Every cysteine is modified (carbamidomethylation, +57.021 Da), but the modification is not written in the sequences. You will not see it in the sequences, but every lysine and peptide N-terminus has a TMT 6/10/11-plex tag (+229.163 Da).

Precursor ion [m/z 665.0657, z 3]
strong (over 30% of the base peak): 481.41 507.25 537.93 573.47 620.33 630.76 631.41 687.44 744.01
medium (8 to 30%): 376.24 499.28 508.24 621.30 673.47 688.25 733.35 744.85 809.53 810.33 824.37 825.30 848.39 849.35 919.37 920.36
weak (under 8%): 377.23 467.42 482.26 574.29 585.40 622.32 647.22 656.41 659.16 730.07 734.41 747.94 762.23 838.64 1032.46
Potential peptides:
  GLVPPMHLADILMK: secure
PTMs: only the fixed ones; Molecular formula: C86[13C]8H159N19[15N]2O21S2; Calculated monoisotopic mass: 1992.1670 Da; Precursor mass error: +4.1 ppm; Share of listed intensity explained: 82%; Observed mass: 1992.175 Da
Annotated peaks: y1 +K (376.24), y2 +M (507.25), y3 +L (620.33), y4 +I (733.35), y5 +D (848.39), y6 +A (919.37), y7 +L (1032.46), y8^2+ +H (585.40), y11^2+ +PPM (747.94), b3 +GLV (499.28), b6 +PPM (824.37), b7^2+ +H (481.41), b8^2+ +L (537.93), b9^2+ +A (573.47), b10^2+ +D (630.76), b11^2+ +I (687.44), b12^2+ +L (744.01), b13^2+ +M (809.53), precursor-18^3+ (659.16), y1 13C (377.23), y2 13C (508.24), y3 13C (621.30), y4 13C (734.41), b6 13C (825.30), y5 13C (849.35), y6 13C (920.36)

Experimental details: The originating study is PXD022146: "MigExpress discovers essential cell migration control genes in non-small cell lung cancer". Material from Homo sapiens was analysed. Proteolytic enzyme: trypsin. Instrument: Orbitrap Fusion Lumos; fragmentation: CID. Expect fragment mass errors of up to 0.5 m/z.